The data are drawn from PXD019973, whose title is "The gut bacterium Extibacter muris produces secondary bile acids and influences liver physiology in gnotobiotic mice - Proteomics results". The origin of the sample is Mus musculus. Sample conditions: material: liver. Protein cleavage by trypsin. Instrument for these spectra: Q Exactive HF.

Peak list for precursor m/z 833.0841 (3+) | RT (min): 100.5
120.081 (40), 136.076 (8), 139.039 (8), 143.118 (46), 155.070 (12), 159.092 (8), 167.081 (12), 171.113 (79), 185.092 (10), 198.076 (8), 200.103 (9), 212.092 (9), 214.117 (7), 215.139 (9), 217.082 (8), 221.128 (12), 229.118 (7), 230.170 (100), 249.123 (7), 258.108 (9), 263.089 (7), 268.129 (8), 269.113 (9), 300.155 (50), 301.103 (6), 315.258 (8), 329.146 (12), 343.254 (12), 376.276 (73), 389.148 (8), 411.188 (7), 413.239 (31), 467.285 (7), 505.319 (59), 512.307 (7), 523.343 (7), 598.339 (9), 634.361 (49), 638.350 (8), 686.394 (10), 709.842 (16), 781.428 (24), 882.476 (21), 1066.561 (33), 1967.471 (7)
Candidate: AVEIVAQEMMTDLPSTFEEK[TMT6plex]
How sure: 0.99
Mods: a TMT 6/10/11-plex tag on K20
Calculated mass: 2496.2331 Da
Precursor mass error: -1.0 ppm
Explained intensity: 80%
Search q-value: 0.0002
Protein's organism: Mus musculus
Neutral mass: 2496.230 Da
Residues whose order the peaks leave open: A1-V2, A6-L13, P14-S15
Peak annotations: 230.170 whole tag, 171.113 b2, 376.276 y1, 505.319 y2, 300.155 b3, 634.361 y3, 143.118 a2, 120.081 imm(F), 1066.561 y7, 413.239 b4, 781.428 y4, 882.476 y5, 329.146 int. AQE, 167.081 int. PS-H2O, 221.128 int. TF-CO, 185.092 int. PS, 200.103 int. AQ, 258.108 int. QE, 389.148 int. QEM, 217.082 int. TD, 249.123 int. TF, 229.118 int. VE, 263.089 int. MM, 512.307 b5